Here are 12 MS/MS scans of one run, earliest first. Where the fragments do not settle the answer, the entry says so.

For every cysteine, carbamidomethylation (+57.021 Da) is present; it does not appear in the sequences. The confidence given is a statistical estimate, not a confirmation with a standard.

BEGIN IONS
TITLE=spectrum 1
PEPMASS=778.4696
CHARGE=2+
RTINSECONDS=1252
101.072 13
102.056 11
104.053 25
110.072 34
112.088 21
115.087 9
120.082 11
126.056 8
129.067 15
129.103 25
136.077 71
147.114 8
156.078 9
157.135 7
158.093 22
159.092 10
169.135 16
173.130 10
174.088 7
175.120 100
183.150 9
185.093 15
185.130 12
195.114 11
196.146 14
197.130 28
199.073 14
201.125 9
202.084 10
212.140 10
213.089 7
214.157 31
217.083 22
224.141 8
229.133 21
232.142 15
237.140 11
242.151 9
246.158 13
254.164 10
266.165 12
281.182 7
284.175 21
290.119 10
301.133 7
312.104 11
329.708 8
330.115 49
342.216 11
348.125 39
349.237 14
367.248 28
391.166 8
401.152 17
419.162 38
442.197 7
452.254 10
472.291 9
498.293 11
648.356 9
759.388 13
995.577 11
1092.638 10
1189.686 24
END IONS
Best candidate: no reliable match

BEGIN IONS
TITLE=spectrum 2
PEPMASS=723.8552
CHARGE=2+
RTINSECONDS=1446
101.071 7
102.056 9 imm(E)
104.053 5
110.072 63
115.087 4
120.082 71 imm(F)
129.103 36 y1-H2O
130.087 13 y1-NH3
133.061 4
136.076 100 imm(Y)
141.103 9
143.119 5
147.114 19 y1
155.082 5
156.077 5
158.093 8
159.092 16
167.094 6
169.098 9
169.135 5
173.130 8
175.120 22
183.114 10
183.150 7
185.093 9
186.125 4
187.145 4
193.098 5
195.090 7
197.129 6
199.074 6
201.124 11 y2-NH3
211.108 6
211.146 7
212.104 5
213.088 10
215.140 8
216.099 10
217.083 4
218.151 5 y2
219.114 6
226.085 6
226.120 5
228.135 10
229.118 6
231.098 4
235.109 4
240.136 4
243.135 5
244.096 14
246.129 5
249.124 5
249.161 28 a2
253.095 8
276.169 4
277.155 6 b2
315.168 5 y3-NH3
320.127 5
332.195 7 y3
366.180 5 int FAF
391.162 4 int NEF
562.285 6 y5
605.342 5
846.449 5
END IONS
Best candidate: YLNEFAFTENAK - leaning

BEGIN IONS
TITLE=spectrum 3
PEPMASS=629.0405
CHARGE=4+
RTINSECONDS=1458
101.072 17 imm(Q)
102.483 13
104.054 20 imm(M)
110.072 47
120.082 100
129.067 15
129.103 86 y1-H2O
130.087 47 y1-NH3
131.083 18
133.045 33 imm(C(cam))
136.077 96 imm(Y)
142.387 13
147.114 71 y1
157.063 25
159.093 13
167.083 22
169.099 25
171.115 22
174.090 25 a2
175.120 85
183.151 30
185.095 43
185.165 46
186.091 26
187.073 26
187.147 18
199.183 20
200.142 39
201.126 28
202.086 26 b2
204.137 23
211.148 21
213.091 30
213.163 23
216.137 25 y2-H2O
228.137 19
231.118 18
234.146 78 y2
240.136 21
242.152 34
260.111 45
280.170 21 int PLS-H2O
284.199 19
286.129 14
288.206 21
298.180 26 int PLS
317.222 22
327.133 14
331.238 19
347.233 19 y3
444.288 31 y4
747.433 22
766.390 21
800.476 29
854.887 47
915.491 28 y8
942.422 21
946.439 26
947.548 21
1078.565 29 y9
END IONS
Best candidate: NSCPSDRDMLMQYAERDPLSK - fairly confident
Backbone bonds with an ion: 7 of 20
Taxon: Clonorchis sinensis

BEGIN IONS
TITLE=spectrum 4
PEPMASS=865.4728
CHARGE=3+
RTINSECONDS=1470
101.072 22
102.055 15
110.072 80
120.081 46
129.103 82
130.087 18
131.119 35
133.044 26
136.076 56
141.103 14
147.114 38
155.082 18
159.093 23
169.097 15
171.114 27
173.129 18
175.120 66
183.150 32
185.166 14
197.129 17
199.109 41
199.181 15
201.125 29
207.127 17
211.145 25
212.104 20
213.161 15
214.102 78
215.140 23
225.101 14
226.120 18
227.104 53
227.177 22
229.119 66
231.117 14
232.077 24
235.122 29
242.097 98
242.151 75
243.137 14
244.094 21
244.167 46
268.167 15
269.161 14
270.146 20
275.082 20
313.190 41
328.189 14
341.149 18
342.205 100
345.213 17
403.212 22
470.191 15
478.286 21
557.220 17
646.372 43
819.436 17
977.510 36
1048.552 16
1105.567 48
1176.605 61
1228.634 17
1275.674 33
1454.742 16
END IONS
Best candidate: unidentified

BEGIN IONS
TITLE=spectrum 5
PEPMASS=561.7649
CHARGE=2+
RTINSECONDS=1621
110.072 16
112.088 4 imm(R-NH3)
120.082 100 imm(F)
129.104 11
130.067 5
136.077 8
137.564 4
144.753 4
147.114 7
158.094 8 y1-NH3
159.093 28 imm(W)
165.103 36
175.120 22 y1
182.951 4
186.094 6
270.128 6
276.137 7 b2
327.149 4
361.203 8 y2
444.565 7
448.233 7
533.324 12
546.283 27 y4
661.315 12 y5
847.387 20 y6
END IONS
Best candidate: FQWDANWR - fairly confident
Backbone bonds with an ion: 5 of 7
Taxon: Clonorchis sinensis

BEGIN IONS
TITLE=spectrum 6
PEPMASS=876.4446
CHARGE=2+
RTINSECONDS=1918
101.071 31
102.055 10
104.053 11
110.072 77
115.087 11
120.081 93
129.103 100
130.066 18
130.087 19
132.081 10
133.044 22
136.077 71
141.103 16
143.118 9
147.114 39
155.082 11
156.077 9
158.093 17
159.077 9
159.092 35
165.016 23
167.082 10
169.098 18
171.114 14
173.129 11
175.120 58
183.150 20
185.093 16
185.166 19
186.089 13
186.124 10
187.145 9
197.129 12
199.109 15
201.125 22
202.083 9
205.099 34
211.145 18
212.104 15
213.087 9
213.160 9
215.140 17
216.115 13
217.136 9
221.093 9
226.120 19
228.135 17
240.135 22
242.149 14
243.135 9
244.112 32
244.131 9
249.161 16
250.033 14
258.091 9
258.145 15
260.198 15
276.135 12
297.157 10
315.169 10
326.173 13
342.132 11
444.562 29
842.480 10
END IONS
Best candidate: none found

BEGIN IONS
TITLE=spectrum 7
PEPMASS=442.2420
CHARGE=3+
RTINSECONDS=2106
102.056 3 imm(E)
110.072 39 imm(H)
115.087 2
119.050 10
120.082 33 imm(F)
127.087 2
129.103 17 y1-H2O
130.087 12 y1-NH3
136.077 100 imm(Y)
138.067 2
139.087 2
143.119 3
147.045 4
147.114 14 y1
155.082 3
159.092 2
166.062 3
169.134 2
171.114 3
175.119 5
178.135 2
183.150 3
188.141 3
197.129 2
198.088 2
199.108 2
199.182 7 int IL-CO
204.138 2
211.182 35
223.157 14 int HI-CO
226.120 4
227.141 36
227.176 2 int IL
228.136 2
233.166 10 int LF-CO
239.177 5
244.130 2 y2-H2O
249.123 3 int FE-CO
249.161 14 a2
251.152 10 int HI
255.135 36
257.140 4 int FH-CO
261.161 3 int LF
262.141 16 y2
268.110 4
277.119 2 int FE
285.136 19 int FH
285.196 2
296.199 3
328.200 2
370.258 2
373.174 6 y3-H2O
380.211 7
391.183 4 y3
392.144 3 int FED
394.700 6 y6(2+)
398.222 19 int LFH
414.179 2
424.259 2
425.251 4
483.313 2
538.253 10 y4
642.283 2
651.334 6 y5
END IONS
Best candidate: YILFHIFEDK - fairly confident
Backbone bonds with an ion: 6 of 9
Taxon: Clonorchis sinensis

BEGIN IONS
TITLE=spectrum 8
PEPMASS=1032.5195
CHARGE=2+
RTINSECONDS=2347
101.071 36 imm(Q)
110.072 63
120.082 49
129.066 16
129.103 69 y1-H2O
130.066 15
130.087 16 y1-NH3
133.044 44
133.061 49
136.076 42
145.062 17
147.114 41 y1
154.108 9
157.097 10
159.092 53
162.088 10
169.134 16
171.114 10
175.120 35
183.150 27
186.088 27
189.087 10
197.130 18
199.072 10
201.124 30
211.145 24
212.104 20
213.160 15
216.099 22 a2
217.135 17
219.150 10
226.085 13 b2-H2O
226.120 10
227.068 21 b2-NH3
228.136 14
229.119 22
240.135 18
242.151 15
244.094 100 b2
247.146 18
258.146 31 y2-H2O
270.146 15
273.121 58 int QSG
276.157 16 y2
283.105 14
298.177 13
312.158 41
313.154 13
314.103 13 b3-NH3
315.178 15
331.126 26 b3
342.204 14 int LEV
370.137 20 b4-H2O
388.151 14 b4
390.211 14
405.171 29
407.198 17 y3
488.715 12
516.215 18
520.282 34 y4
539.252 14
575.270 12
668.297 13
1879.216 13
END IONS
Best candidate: DQSGQIITSTDGLEVLMEK - fairly confident
Backbone bonds with an ion: 7 of 18

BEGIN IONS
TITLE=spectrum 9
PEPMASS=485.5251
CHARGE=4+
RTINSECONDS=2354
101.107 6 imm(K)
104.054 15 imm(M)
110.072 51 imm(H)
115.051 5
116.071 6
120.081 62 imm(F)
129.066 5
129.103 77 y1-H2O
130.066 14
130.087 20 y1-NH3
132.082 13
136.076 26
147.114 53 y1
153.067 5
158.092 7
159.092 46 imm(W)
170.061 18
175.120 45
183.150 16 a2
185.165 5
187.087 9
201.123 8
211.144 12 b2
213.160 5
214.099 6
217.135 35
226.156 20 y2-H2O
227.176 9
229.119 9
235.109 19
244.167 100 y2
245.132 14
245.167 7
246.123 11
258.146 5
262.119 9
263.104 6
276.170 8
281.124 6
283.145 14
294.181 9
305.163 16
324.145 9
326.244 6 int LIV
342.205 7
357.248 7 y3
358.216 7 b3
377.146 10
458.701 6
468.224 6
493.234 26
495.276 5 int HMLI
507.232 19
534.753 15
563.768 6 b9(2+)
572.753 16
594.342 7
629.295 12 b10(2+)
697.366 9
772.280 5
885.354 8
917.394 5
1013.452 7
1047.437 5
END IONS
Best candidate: LPFKDSDWHMLIVLPK - fairly confident
Backbone bonds with an ion: 7 of 15
Taxon: Clonorchis sinensis

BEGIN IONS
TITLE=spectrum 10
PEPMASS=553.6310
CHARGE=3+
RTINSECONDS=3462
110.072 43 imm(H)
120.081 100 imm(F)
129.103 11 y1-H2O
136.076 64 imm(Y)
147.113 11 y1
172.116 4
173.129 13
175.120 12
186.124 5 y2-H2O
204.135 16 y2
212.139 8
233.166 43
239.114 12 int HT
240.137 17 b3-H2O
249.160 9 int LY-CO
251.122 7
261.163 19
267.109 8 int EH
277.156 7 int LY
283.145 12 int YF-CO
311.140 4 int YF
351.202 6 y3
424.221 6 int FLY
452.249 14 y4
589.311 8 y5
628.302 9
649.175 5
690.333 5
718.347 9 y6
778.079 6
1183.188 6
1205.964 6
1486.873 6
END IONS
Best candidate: GSLFLYFLEHTFGK - fairly confident
Backbone bonds with an ion: 6 of 13
Taxon: Clonorchis sinensis

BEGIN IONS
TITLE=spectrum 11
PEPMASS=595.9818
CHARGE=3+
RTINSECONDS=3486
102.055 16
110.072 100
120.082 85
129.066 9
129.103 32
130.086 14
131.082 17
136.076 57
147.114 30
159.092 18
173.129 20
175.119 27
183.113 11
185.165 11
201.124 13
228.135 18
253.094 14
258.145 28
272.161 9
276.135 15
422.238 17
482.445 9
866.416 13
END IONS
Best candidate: no confident match

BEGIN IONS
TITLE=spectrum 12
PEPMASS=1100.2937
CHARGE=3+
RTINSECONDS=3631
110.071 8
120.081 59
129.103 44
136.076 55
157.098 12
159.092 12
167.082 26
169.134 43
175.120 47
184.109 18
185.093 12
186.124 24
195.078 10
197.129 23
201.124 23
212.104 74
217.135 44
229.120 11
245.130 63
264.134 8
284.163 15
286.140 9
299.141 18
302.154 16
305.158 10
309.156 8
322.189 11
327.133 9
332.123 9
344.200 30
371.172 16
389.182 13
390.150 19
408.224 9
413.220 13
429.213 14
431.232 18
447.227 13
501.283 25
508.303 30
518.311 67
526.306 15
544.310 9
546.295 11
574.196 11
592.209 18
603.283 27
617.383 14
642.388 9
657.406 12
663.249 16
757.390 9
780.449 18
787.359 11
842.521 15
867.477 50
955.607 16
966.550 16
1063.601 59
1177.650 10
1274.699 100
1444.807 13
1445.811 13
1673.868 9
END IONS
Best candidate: unassigned

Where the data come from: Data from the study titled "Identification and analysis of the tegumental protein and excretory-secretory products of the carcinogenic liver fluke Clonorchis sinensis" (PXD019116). Organisms in this study: Rattus norvegicus and Clonorchis sinensis. Sample conditions: time: adult stage. For digestion, trypsin was used. The spectra were recorded on LTQ Orbitrap Elite.